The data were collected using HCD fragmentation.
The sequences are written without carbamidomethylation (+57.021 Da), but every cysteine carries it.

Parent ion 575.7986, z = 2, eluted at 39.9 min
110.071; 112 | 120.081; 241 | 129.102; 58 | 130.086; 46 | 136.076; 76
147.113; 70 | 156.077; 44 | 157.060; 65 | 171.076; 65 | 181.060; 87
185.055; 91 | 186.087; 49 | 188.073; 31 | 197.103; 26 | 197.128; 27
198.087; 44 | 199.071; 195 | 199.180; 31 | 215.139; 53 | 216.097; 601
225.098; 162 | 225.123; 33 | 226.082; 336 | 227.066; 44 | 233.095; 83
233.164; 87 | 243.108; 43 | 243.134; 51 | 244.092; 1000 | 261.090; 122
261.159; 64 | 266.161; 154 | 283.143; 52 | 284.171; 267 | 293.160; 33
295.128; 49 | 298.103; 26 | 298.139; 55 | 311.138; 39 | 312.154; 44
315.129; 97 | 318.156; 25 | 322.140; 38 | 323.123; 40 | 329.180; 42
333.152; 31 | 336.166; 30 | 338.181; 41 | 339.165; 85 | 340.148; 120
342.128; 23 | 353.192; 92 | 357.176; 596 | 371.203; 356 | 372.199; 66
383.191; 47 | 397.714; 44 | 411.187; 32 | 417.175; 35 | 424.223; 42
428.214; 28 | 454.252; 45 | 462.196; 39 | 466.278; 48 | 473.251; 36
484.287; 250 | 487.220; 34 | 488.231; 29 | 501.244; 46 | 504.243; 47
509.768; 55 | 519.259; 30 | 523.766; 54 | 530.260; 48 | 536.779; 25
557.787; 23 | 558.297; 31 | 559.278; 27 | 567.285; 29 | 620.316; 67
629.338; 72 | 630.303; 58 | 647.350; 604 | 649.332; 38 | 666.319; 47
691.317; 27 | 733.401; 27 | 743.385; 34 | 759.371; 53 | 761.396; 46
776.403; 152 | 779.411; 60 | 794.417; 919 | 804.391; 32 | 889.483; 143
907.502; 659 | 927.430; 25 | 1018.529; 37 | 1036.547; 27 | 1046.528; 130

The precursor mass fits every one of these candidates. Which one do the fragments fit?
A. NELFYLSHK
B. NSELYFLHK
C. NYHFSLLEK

Option A: NELFYLSHK. The number of matched b and y ions is 13 for A, 3 for B and 2 for C.

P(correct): 0.99
What each peak is: 147.113: y1 | 284.171: y2 | 371.203: y3 | 484.287: y4 | 647.350: y5 | 794.417: y6 | 397.714: y6++ | 907.502: y7 | 454.252: y7++ | 1036.547: y8 | 244.092: b2 | 357.176: b3 | 504.243: b4 | 129.102: y1-H2O | 130.086: y1-NH3 | 266.161: y2-H2O | 353.192: y3-H2O | 466.278: y4-H2O | 629.338: y5-H2O | 776.403: y6-H2O | 889.483: y7-H2O | 1018.529: y8-H2O | 509.768: y8-H2O++ | 226.082: b2-H2O | 227.066: b2-NH3 | 339.165: b3-H2O | 340.148: b3-NH3 | 487.220: b4-NH3 | 216.097: a2 | 329.180: a3 | 567.285: precursor-NH3++ | 197.103: SH-CO internal | 215.139: EL-CO internal | 225.098: SH internal | 225.123: EL-H2O internal | 233.164: LF-CO internal | 243.134: EL internal | 261.159: LF internal | 283.143: FY-CO internal | 311.138: FY internal | 338.181: LSH internal | 424.223: LFY internal | 501.244: YLSH internal | 110.071: imm. H | 120.081: imm. F | 136.076: imm. Y